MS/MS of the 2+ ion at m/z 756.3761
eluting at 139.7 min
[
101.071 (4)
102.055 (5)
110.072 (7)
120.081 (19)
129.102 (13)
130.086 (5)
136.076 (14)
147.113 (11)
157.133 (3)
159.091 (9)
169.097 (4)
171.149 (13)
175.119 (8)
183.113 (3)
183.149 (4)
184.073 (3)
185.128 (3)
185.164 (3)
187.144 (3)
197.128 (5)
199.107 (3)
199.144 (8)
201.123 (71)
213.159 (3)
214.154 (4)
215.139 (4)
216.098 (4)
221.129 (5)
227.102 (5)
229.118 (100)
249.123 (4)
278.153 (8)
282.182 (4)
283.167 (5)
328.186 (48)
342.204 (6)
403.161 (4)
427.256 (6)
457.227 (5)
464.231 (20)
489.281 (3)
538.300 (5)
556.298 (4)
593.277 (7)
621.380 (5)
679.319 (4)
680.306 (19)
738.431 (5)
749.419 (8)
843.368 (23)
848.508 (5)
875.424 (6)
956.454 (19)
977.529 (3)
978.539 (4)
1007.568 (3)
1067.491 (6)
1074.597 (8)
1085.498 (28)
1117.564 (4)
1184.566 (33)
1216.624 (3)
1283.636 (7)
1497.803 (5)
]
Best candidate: DLVVELYSQ(+0.98)WMK
ID confidence: 99%
Matched intensity: 73%; Protein match: Aminopeptidase N (Anpep, P97449); Taxon: Mus musculus; Observed mass: 1510.738 Da; Order not fixed by the main ion series: D1-L2
Peak annotations: b2+ = 229.118; a2+ = 201.123; b3+ = 328.186; y9+ = 1184.566; y8+ = 1085.498; y6+ = 843.368; y3+ = 464.231; y7+ = 956.454; y5+ = 680.306; imm. Y = 136.076; internal VV-CO = 171.149; y1-H2O+ = 129.102; y1+ = 147.113; imm. W = 159.091; y2+ = 278.153; internal VV = 199.144; y4+ = 593.277; y10+ = 1283.636; y8-H2O+ = 1067.491; b4+ = 427.256; internal VEL = 342.204; imm. E = 102.055; y1-NH3+ = 130.086; internal SQ(+0.98)W = 403.161; b5+ = 556.298; internal LV = 213.159; internal LV-CO = 185.164

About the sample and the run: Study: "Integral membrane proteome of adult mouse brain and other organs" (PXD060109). Species: Mus musculus. Experimental condition: genotype: wild type; material: intestine; extract: integral membrane fraction (carbonate-extracted); time: adult. The protease here was trypsin.